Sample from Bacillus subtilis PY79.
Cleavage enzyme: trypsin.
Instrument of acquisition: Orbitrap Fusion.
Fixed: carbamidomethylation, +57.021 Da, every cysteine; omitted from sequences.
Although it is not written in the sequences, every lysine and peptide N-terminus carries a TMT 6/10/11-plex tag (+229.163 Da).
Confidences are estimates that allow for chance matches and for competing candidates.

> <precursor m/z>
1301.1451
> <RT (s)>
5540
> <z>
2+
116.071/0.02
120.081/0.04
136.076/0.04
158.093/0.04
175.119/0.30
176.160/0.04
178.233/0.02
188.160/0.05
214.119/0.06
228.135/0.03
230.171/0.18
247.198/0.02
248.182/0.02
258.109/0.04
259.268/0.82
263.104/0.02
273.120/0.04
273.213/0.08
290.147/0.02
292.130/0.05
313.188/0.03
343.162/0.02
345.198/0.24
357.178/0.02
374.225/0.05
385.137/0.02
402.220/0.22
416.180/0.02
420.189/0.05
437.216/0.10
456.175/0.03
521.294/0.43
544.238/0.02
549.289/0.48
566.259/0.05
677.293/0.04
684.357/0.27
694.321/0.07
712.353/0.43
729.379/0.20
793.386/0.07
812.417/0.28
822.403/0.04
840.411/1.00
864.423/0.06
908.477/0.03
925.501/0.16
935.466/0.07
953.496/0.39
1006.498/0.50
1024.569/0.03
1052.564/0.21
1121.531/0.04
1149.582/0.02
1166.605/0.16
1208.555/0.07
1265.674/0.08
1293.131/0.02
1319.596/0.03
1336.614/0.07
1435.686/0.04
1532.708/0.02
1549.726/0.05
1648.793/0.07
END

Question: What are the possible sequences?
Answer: DGFYQIVNVQSDAAAVQEFDR - very strong, 99%

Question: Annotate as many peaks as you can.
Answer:
mz,ion
175.119,y_1
290.147,y_2
437.216,y_3
566.259,y_4
694.321,y_5
793.386,y_6
864.423,y_7
935.466,y_8
1006.498,y_9
1121.531,y_10
1208.555,y_11
1336.614,y_12
1435.686,y_13
1549.726,y_14
1648.793,y_15
345.198,b_1
402.220,b_2
549.289,b_3
712.353,b_4
840.411,b_5
953.496,b_6
1052.564,b_7
1166.605,b_8
1265.674,b_9
158.093,y_1-17
273.120,y_2-17
420.189,y_3-17
677.293,y_5-17
1319.596,y_12-17
1532.708,y_14-17
822.403,b_5-18
1149.582,b_8-17
374.225,a_2
521.294,a_3
684.357,a_4
812.417,a_5
925.501,a_6
1024.569,a_7
214.119,int(VN)
228.135,int(VQ)
258.109,int(QE)
263.104,int(FD)
292.130,int(YQ)
313.188,int(VNV)
357.178,int(VQE)
120.081,imm. F
136.076,imm. Y
230.171,tag ion

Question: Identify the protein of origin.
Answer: Small ribosomal subunit protein bS6 (rpsF, P21468), residues 57 to 77.